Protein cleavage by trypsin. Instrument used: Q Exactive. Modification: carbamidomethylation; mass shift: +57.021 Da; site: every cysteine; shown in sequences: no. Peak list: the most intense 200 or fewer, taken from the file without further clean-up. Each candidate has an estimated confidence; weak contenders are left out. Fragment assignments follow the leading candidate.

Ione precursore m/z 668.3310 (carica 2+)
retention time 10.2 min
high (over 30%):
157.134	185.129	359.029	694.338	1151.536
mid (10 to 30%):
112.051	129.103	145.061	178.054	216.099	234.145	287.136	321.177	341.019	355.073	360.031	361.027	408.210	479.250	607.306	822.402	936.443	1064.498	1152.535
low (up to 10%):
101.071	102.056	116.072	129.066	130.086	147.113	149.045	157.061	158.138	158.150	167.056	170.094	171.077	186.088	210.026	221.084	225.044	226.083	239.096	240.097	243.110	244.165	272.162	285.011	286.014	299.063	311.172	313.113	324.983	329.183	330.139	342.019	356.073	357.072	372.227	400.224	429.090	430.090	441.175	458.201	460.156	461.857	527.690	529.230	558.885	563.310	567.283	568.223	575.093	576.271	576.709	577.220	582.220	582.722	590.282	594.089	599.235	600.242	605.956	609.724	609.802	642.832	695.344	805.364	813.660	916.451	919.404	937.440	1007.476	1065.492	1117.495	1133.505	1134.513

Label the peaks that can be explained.
101.07: Q immonium, 129.07: int(GA), 129.10: y(1)-H2O, 130.09: y(1)-NH3, 145.06: int(SG), 147.11: y(1), 157.13: a(2), 158.14: a(2) isotope, 185.13: b(2), 186.09: int(AN), 216.10: int(QS), 234.15: y(2), 243.11: int(NQ), 244.17: a(3), 272.16: b(3), 287.14: int(SQA), 311.17: b(4)-H2O, 321.18: y(3), 329.18: b(4), 330.14: int(NQS), 372.23: a(5), 400.22: b(5), 408.21: y(4), 458.20: int(NQSQ), 479.25: y(5), 576.27: y(12)++, 590.28: y(6)-NH3, 607.31: y(6), 694.34: y(7), 695.34: y(7) isotope, 805.36: y(8)-NH3, 822.40: y(8), 919.40: y(9)-NH3, 936.44: y(9), 937.44: y(9) isotope, 1007.48: y(10), 1064.50: y(11), 1065.49: y(11) isotope, 1134.51: y(12)-NH3, 1151.54: y(12), 1152.54: y(12) isotope

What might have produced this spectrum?
AISGANQSQASSSK - very strong, 99%